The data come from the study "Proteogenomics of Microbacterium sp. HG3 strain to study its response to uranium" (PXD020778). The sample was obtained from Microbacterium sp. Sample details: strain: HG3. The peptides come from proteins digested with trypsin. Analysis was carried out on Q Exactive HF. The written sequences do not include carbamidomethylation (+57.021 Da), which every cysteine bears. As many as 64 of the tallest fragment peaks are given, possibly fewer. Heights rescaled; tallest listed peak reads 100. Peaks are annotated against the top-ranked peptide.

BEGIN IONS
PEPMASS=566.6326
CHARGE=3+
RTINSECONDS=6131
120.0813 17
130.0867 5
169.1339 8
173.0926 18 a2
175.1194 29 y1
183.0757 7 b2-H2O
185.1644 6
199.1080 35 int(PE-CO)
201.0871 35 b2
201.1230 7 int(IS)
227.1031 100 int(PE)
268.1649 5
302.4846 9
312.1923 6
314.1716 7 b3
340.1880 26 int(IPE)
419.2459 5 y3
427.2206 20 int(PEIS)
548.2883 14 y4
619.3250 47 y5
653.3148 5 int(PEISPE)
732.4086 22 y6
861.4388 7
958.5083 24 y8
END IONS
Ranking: {"EAIPEISPEIAELMR": "very high"}
Mods: none
Formula: C74H124N18O25S
Calculated monoisotopic mass: 1696.8706 Da
Intensity explained: 86%
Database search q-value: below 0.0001
Protein match: FAD-binding protein (NMQ05_03100, A0ACD4B7N3)
Residues: 552-566